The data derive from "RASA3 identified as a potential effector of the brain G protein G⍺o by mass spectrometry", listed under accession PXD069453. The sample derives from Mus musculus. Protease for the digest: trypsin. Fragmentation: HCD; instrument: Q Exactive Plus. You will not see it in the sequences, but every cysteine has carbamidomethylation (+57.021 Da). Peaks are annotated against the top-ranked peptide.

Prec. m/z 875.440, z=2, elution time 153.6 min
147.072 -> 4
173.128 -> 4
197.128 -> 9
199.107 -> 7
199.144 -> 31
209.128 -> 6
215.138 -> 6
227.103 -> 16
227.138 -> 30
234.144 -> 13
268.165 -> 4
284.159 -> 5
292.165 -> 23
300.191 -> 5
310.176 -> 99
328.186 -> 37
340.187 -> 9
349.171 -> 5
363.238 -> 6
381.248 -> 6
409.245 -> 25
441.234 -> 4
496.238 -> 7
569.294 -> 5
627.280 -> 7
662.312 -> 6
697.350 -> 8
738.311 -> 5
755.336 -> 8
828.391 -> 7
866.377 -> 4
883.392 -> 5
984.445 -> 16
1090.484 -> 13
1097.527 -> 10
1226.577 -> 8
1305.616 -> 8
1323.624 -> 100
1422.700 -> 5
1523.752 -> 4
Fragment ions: y2 +SK 234.144; y3 +D 349.171; y4 +F 496.238; y5 +M 627.280; y6 +Q 755.336; y7 +Q 883.392; y8 +T 984.445; y9 +L 1097.527; y10 +E 1226.577; y11 +P 1323.624; y11(2+) 662.312; y12 +V 1422.700; y13 +T 1523.752; b2 +[Acetyl]-AL 227.138; b3 +T 328.186; y6-NH3 738.311; y7-NH3 866.377; y11-H2O 1305.616; b2-H2O 209.128; b3-H2O 310.176; b4-H2O 409.245; a2 199.144; a3 300.191; int. VP 197.128; int. PE-CO 199.107; int. LT 215.138; int. PE 227.103; int. PEL 340.187; int. PELT 441.234; int. PELTQ 569.294; int. PELTQQ 697.350
Call: [Acetyl]-ALTVPELTQQMFDSK
Est. probability: 85%
Runners-up: none
Explained intensity: 87% | Bond coverage: 12 of 14 | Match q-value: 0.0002 | Residues whose order the peaks leave open: A1-L2, S14-K15